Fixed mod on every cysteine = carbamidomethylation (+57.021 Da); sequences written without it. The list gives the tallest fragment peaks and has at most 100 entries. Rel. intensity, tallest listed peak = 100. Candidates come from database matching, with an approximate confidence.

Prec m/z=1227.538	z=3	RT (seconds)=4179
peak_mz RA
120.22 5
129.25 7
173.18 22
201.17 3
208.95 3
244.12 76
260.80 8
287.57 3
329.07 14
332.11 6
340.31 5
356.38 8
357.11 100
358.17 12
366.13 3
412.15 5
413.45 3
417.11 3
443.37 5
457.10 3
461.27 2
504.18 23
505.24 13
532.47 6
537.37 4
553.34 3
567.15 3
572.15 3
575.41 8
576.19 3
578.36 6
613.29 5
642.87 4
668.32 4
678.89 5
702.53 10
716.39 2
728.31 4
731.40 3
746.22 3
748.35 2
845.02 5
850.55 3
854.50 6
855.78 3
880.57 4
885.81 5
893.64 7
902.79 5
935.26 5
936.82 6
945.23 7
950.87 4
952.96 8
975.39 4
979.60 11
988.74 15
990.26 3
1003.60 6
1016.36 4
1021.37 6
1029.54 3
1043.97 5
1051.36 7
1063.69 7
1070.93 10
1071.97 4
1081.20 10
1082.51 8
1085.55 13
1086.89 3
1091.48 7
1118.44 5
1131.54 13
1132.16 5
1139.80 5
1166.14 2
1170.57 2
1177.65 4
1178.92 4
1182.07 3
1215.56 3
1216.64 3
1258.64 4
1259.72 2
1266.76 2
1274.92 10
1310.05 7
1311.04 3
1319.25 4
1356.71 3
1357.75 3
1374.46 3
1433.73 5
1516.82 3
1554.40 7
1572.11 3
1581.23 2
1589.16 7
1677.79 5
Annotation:
120.22 → Imm-F
173.18 → b1
244.12 → b2
357.11 → b3
358.17 → b3+i
443.37 → y5-H2O
461.27 → y5
504.18 → b4
575.41 → b5
952.96 → y19(2+)
979.60 → y20-H2O(2+)
988.74 → y20(2+)
1081.20 → y23(2+)
1118.44 → y12
1131.54 → y24(2+)
Top candidate: [+43.0058]-EALFAEDDEADAVTGGAATDEKPSESNNEAAADKAAG (good, 90%)
Calculated monoisotopic mass: 3679.5881 Da
Backbone bonds with an ion: 11 of 36
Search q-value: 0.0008
Protein match: Trigger factor (tig, A9W5F4)
Protein positions: 442-478
Organism: Methylorubrum extorquens

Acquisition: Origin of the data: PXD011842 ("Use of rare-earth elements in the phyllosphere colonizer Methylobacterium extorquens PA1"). The sample was prepared from Methylorubrum extorquens PA1. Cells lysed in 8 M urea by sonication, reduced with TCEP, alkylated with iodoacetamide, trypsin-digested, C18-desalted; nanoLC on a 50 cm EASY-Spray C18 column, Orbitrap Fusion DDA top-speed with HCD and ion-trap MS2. Sample conditions: strain: PA1; material: bacterial cells. Peptides were generated by digestion with trypsin. Setup: Orbitrap Fusion, HCD. MS2 resolution: low (0.5 m/z tolerance).